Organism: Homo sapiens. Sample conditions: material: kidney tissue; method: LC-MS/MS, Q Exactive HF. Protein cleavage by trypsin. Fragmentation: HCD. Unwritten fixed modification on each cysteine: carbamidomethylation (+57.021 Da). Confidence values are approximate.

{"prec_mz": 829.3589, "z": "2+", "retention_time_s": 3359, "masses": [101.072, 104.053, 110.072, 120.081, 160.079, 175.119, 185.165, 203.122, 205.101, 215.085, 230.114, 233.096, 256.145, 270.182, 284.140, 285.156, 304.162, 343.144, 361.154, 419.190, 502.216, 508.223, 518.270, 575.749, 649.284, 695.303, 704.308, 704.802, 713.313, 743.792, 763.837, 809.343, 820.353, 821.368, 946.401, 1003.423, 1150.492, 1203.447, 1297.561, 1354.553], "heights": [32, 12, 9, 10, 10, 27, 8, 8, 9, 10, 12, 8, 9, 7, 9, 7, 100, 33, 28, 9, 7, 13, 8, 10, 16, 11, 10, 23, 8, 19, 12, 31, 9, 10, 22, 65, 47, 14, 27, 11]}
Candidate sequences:
* MTQFFGHNFEDER - confident
PTMs: none; Molecular formula: C73H100N20O23S; Calculated mass: 1656.6991 Da; Cleavages seen: 11 of 12; Protein: DmX-like protein 1 (DMXL1, Q9Y485); Residues: 1664-1676; Taxon: Homo sapiens; Order taken from the database: F9-E10
Interpreted peaks:
m/z 175.119: y(1) +R
m/z 304.162: y(2) +E
m/z 419.190: y(3) +D
m/z 695.303: y(5) +FE
m/z 809.343: y(6) +N
m/z 946.401: y(7) +H
m/z 1003.423: y(8) +G
m/z 502.216: y(8)++
m/z 1150.492: y(9) +F
m/z 575.749: y(9)++
m/z 1297.561: y(10) +F
m/z 649.284: y(10)++
m/z 713.313: y(11)++ +Q
m/z 763.837: y(12)++ +T
m/z 233.096: b(2) +MT
m/z 361.154: b(3) +Q
m/z 508.223: b(4) +F
m/z 1354.553: b(11)
m/z 704.308: y(11)-H2O++
m/z 704.802: y(11)-NH3++
m/z 215.085: b(2)-H2O
m/z 343.144: b(3)-H2O
m/z 205.101: a(2)
m/z 820.353: precursor-H2O++
m/z 230.114: int(TQ)
m/z 101.072: imm. Q
m/z 104.053: imm. M
m/z 110.072: imm. H
m/z 120.081: imm. F